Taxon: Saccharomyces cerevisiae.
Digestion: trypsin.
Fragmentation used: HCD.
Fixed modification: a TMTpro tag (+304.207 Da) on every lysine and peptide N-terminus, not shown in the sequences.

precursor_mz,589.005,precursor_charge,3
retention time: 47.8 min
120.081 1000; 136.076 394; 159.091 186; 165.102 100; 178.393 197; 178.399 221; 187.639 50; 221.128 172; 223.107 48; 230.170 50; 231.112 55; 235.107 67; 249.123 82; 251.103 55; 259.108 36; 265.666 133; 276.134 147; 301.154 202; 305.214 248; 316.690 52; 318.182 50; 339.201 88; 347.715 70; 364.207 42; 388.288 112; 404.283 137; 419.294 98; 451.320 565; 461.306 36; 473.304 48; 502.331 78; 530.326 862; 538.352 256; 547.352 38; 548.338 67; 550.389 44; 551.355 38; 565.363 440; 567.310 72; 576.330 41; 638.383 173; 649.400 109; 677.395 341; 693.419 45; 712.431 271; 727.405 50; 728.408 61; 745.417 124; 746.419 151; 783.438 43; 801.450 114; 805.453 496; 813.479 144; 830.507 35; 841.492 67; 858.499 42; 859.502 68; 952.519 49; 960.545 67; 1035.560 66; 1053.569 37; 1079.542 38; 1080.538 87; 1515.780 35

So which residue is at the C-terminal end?
K, that is, lysine.

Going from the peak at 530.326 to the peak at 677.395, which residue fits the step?
The peaks are 147.069 apart, matching phenylalanine (F) with residue mass 147.068.

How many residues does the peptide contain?
Number of residues: 9.

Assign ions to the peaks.
ion	m/z
y1 +K	451.320
y2 +N	565.363
y3 +F	712.431
y4 +T	813.479
y5 +F	960.545
b2 +PQ	530.326
b3 +F	677.395
b4 +Q	805.453
b5 +F	952.519
b6 +T	1053.569
y2-18	547.352
y2-17	548.338
b6-18	1035.560
a2	502.331
a3	649.400
int(FT-28)	221.128
int(FT-18)	231.112
int(FT)	249.123
int(QF)	276.134
imm F	120.081
tag ion	305.214

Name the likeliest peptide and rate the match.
{"PQFQFTFNK": "very strong"}

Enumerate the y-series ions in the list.
y1, y2, y3, y4 and y5.